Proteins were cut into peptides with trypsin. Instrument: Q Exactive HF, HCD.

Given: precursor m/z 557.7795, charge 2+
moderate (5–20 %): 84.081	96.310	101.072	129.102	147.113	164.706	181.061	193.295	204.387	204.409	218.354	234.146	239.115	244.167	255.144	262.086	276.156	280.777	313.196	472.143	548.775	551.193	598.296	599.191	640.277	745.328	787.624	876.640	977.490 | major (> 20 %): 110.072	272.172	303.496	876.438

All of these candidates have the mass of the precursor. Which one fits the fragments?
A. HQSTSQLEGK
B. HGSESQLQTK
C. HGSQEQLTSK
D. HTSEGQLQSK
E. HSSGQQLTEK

Choice D, HTSEGQLQSK. Ion matches (b and y): 2 for A, 2 for B, 3 for C, 6 for D and 3 for E.

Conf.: near certain, 99%
Ion assignments: 84.081: Imm-K-17 | 101.072: Imm-Q | 110.072: Imm-H | 129.102: y1-18 | 147.113: y1 | 234.146: y2 | 239.115: b2 | 548.775: prec-18^2 | 640.277: b6 | 876.438: y8 | 977.490: y9